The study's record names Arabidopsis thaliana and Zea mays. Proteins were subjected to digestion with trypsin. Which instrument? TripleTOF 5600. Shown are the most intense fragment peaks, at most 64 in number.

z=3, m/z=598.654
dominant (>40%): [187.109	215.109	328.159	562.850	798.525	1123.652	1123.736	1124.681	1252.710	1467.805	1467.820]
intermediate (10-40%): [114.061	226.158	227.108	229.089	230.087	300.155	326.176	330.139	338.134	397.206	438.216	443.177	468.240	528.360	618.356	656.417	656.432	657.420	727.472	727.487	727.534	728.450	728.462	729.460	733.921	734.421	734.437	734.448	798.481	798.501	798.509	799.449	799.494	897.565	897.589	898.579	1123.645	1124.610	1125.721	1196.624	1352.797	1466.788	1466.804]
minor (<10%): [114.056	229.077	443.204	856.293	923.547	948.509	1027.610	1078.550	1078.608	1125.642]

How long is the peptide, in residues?
Length: 17 residues.

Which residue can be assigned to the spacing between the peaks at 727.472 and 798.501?
A gap of 71.029 fits alanine (A), residue mass 71.037.

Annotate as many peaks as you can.
528.360 y4 | 656.417 y6 +GA | 727.472 y7 +A | 798.501 y8 +A | 897.565 y9 +V | 1123.652 y11 +PE | 1252.710 y12 +E | 1466.804 y14 +DV | 733.921 y14^2 | 114.056 b1 +(+42.01)-A | 229.077 b2 +D | 328.159 b3 +V | 443.177 b4 +D | 618.356 y12-17^2 | 300.155 a3 | 326.176 internal VEP | 397.206 internal PEVA

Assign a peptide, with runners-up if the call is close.
(+42.01)-ADVDVEPEVAAGAPKKR
Confidence in the match: firm

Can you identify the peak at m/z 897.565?
mz=897.565; ion=y9; description=the last 9 residues (VAAGAPKKR), charge 1+

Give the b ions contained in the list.
b1, b2, b3 and b4.